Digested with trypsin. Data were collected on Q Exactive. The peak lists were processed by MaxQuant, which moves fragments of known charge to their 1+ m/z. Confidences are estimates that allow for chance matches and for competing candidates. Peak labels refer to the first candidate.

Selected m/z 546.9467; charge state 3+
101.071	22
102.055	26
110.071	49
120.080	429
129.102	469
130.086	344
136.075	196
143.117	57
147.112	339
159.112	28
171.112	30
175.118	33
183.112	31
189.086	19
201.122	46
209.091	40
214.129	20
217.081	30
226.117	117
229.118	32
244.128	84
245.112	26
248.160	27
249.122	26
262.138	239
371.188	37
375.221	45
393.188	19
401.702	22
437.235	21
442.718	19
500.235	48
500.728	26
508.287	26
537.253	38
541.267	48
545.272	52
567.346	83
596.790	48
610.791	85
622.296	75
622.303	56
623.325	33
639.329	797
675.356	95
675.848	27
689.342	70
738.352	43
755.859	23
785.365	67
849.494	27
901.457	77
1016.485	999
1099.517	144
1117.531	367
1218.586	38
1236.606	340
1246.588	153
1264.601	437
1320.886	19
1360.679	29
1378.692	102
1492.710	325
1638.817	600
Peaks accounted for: 120.080 [Imm-F], 129.102 [y1-H2O], 130.086 [y1-NH3], 136.075 [Imm-Y], 147.112 [y1], 189.086 [int. DT-CO], 201.122 [int. LD-CO], 214.129 [b3++], 217.081 [int. DT], 229.118 [int. LD], 244.128 [y2-H2O], 245.112 [y2-NH3], 249.122 [int. TF], 262.138 [y2], 375.221 [y3], 393.188 [b6-NH3++], 401.702 [b6++], 442.718 [b7-NH3++], 500.235 [b8-NH3++], 541.267 [precursor-NH3+++], 622.303 [b5-NH3], 639.329 [b5], 689.342 [b11++], 738.352 [b12-NH3++], 785.365 [b6-NH3], 901.457 [b7], 1016.485 [b8], 1099.517 [b9-H2O], 1117.531 [b9], 1236.606 [a10], 1246.588 [b10-H2O], 1264.601 [b10], 1492.710 [b12], 1638.817 [precursor]
Candidates:
1. NRRPDYVDTFLDK [99%]
Theoretical neutral mass: 1637.8162 Da | Error: +1.3 ppm | Bonds covered: 9 of 12 | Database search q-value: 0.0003 | Measured neutral mass: 1637.818 Da